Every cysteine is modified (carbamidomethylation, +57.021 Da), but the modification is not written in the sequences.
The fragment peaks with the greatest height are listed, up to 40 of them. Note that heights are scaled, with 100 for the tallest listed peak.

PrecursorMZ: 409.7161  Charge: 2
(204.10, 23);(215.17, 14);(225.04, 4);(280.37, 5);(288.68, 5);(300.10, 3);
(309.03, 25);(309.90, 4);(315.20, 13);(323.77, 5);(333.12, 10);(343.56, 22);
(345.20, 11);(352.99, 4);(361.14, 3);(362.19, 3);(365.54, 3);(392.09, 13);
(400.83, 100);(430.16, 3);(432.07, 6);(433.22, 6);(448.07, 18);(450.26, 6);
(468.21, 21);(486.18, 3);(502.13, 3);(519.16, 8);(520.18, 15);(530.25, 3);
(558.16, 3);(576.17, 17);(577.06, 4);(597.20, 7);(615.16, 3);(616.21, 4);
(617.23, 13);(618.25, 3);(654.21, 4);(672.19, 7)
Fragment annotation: y2 at 204.10; a2 at 215.17; b2-H2O at 225.04; y3 at 333.12; y6++ at 345.20; precursor-H2O++ at 400.83; y4-H2O at 430.16; y4 at 448.07; b4-H2O at 468.21; b4 at 486.18; y5-H2O at 558.16; y5 at 576.17; y5 13C at 577.06; b5-H2O at 597.20; b5 at 615.16; b6-H2O at 654.21; b6 at 672.19
Peptide: ELKDEGK, 99%
Modifications: none
Calculated monoisotopic mass: 817.4181 Da
Intensity explained: 59%
Cleavages seen: 6 of 6
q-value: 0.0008
From protein: Uncharacterized oxidoreductase YccK (yccK, P46905)
Measured neutral mass: 817.418 Da

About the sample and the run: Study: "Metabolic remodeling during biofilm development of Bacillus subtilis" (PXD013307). In terms of species, the sample is from Bacillus subtilis subsp. subtilis NCIB 3610 = ATCC 6051 = DSM 10. Sample details: strain: NCIB 3610; material: pellicle biofilm cells; time: 28 h. The enzyme used for digestion was trypsin. Peptide fragmentation: HCD. The fragment scans are low resolution (about ±0.5 m/z).